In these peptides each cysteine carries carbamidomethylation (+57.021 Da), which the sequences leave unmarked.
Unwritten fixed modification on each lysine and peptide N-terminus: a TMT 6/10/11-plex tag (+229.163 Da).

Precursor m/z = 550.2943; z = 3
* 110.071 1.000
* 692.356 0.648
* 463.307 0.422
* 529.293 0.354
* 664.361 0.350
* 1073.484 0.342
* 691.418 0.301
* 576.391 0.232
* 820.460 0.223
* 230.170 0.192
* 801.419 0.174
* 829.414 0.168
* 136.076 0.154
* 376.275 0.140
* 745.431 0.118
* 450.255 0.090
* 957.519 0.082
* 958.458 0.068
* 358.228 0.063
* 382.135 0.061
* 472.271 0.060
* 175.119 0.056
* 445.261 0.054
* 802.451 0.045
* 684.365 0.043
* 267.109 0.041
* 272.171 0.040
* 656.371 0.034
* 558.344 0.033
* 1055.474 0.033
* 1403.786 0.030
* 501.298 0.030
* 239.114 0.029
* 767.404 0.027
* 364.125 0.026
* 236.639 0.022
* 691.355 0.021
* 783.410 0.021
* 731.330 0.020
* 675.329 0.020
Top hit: QNGYHEDISK
P(correct): 99%
Competing matches: nothing close
Modifications: only the fixed ones
Chemical formula: C66[13C]8H115N17[15N]2O23
Matched intensity: 90%
Backbone bonds with an ion: 9 of 9
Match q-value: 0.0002
Protein match: DNA polymerase III subunit alpha (dnaE, P63979)
Protein positions: 665-674
Species: Staphylococcus aureus
Stretches of unproven order: none
Identified fragments:
110.071: immonium H
136.076: immonium Y
230.170: cleaved tag
239.114: internal HE-CO
267.109: internal HE
358.228: b1
364.125: internal HED-H2O
376.275: y1
382.135: internal HED
463.307: y2
472.271: b2
501.298: a3
529.293: b3
576.391: y3
664.361: a4
675.329: b4-NH3
691.418: y4
692.356: b4
801.419: a5
802.451: y5-H2O
820.460: y5
829.414: b5
957.519: y6
958.458: b6
1055.474: b7-H2O
1073.484: b7

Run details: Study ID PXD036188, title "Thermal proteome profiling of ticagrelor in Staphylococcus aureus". Sample organism: Staphylococcus aureus. Sample details: tmt mix: ticagrelor doses and temperatures (2D thermal proteome profiling). The digest was prepared with trypsin. Acquisition was done on Q Exactive.